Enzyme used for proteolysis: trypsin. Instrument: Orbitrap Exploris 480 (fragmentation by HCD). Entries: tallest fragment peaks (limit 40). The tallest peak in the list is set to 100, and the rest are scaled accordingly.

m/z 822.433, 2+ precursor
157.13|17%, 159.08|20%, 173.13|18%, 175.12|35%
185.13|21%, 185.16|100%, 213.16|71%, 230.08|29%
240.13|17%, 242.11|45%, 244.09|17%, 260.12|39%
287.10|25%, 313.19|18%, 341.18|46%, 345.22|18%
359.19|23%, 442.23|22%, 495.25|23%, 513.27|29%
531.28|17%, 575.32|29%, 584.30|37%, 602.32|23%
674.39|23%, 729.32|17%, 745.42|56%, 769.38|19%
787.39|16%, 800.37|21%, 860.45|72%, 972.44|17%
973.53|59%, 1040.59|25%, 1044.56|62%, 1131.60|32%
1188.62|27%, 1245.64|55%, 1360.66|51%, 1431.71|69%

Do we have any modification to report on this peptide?
Modifications to report: none.

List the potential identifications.
VLADGGSALDAVTEAVR, probability 0.99

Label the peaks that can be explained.
185.16: a2 | 860.45: y8 | 213.16: b2 | 1431.71: y15 | 1044.56: y10 | 973.53: y9 | 745.42: y7 | 1245.64: y13 | 1360.66: y14 | 175.12: y1 | 1131.60: y11 | 575.32: y5 | 513.27: b6 | 230.08: internal DGG | 1188.62: y12 | 674.39: y6 | 495.25: b6-H2O | 185.13: internal LA | 159.08: internal SA | 345.22: y3 | 244.09: internal ADG | 157.13: internal LA-CO

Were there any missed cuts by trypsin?
Missed cleavages: none.